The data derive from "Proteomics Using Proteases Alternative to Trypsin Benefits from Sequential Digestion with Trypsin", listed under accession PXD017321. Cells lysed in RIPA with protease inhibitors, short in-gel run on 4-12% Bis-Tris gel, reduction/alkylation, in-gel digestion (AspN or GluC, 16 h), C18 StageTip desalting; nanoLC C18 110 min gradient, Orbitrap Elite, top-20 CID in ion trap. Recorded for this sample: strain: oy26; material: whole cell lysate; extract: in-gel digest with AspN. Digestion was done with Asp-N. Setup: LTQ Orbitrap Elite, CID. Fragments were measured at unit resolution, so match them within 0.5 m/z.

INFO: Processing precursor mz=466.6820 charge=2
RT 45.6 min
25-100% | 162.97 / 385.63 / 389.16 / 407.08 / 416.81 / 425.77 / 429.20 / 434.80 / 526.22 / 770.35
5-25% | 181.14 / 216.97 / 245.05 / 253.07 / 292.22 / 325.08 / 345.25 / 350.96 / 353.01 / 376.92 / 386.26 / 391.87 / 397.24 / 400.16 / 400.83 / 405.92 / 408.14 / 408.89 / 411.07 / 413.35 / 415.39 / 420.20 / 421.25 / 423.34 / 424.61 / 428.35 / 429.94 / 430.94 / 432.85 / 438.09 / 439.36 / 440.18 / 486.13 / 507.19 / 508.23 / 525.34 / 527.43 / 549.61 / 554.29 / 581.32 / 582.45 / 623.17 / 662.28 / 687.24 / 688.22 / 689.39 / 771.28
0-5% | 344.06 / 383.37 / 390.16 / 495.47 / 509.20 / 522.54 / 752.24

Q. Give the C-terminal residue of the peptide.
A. G, glycine.

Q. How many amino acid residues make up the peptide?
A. The peptide is 8 residues long.

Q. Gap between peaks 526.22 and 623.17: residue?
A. The gap equals 96.95 and corresponds to proline (P), which has a residue mass of 97.05.

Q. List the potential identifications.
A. DHWSPM(+15.99)SG, probability 99%

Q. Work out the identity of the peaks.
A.
- 162.97: y2
- 407.08: y4
- 253.07: b2
- 439.36: b3
- 526.22: b4
- 623.17: b5
- 770.35: b6
- 385.63: b6++
- 429.20: b7++
- 292.22: y3-H2O
- 662.28: y6-H2O
- 508.23: b4-H2O
- 752.24: b6-H2O
- 411.07: a3
- 408.14: y4 isotope
- 509.20: b4-H2O isotope
- 771.28: b6 isotope

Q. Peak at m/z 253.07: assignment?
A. The signal at m/z 253.07 is annotated b2: the first 2 residues (DH), charge 1+.

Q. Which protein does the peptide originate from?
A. Elongation factor 2 (eft201, O14460), residues 799 to 806.

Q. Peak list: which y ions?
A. y2 and y4.